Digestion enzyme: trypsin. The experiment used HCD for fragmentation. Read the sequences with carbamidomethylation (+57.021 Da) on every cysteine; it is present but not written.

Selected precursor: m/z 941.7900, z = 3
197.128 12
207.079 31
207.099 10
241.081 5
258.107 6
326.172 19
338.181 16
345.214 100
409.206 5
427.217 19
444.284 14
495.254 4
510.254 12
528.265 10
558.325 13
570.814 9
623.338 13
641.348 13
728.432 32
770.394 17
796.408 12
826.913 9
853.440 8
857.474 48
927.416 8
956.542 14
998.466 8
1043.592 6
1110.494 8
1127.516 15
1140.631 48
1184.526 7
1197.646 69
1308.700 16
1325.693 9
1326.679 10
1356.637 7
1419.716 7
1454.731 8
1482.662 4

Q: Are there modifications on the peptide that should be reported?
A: None.

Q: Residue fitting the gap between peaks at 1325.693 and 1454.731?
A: Subtraction gives 129.038, which matches the residue mass of glutamate (E) (129.043).

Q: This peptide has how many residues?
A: It contains 27 residues.

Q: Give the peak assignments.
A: y3 (345.214), y12 (1197.646), y8 (857.474), y11 (1140.631), y7 (728.432), b3 (326.172), b4 (427.217), b7 (770.394), y13-NH3 (1308.700), b10 (1127.516), y9 (956.542), y4 (444.284), y5 (558.325), b6-H2O (623.338), b6 (641.348), b2 (197.128), b5-H2O (510.254), b5 (528.265), y11^2 (570.814), y13 (1325.693), b9 (998.466), y14 (1454.731), b10-NH3 (1110.494), b11 (1184.526), internal-QE (258.107), y10 (1043.592), b4-H2O (409.206)

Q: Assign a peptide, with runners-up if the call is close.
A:
1) PVETTLENNEGGQEQGPSVEGLNVPTK - secure, 99%

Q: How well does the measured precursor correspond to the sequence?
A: Calculated m/z 941.7929 implies an error of -3.1 ppm.